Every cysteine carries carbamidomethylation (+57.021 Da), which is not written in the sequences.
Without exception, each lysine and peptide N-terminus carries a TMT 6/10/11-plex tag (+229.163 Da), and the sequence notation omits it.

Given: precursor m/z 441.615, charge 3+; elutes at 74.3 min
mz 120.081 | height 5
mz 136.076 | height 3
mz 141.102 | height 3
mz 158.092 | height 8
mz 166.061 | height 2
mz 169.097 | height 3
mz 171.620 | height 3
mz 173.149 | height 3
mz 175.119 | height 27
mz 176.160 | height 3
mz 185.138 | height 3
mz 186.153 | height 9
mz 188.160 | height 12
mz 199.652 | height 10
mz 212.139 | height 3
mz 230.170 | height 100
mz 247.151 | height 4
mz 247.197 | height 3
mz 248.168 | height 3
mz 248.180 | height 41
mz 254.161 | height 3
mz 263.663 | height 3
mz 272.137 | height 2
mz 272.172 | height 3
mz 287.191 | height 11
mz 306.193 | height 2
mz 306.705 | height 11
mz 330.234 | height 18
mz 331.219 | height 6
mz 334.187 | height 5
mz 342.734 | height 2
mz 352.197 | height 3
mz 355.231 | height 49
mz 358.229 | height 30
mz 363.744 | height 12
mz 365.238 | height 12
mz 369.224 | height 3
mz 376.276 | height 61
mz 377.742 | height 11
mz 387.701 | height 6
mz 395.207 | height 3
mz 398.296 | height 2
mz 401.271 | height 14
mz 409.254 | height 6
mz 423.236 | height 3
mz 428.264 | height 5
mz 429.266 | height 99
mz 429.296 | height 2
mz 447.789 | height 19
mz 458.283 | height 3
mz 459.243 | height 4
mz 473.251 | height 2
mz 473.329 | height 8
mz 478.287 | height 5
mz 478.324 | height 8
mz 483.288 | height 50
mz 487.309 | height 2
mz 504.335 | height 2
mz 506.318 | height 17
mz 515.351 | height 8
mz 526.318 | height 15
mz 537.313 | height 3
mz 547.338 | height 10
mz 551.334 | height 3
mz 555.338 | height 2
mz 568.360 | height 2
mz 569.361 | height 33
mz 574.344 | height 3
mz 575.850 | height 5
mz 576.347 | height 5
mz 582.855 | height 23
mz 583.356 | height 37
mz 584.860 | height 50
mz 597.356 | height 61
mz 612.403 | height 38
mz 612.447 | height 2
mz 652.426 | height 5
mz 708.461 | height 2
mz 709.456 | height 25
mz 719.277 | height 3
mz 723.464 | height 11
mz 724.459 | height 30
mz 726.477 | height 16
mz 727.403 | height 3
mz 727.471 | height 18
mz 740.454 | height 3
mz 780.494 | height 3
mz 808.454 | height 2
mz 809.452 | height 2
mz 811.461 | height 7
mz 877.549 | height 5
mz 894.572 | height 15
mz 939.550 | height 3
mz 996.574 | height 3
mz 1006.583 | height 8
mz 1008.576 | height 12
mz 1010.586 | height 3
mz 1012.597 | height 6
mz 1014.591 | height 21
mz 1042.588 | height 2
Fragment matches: 141.10 AP-CO internal | 169.10 AP internal | 230.17 whole tag | 254.16 PR internal | 287.19 b(1) | 306.71 y(3)-NH3++ | 330.23 a(2) | 355.23 y(4)-NH3++ | 358.23 b(2) | 363.74 y(4)++ | 376.28 y(1) | 401.27 a(3) | 429.27 b(3) | 447.79 y(6)++ | 515.35 y(2)-NH3 | 526.32 b(4) | 569.36 a(5) | 597.36 b(5) | 612.40 y(3)-NH3 | 709.46 y(4)-NH3 | 726.48 y(4) | 780.49 y(5)-NH3 | 877.55 y(6)-NH3 | 894.57 y(6)
Putative peptide: GAAPAPPRK
Chance of being right: 0.99
Mods: only the fixed ones; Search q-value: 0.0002; Protein's organism: Homo sapiens; Observed mass: 1321.823 Da

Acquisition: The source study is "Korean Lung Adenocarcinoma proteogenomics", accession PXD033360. Organism(s): Homo sapiens. Experimental condition: material: lung tissue; clinical group: never-smoker lung adenocarcinoma without EGFR or ALK alteration; extract: tryptic peptides, high-pH reversed-phase fraction, global proteome; fraction: 3. Protease: trypsin. Instrument used: Q Exactive. Fragmentation used: HCD.